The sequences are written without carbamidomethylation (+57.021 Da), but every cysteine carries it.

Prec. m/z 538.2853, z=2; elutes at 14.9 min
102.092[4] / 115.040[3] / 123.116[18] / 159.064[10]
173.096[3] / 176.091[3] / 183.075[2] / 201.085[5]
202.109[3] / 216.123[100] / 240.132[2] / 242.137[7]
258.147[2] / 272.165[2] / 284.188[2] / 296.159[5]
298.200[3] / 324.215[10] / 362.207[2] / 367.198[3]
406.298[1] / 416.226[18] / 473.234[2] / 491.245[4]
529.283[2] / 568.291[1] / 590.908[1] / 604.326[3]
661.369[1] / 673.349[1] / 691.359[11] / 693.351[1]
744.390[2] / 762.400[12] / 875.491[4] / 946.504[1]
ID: EALASLESQK
ID confidence: near certain
Competing matches: none
Mods: none
Monoisotopic mass: 1074.5557 Da
Matched intensity: 25%
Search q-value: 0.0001
Peak annotations: 362.21 -> y3+, 491.25 -> y4+, 604.33 -> y5+, 691.36 -> y6+, 762.40 -> y7+, 875.49 -> y8+, 946.50 -> y9+, 201.09 -> b2+, 258.15 -> y2-NH3+, 473.23 -> y4-H2O+, 673.35 -> y6-H2O+, 744.39 -> y7-H2O+, 183.08 -> b2-H2O+, 296.16 -> b3-H2O+, 367.20 -> b4-H2O+, 173.10 -> a2+, 529.28 -> precursor-H2O++

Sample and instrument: The specimen is from Arabidopsis thaliana. Digestion enzyme: trypsin. Spectrometer: TripleTOF 5600.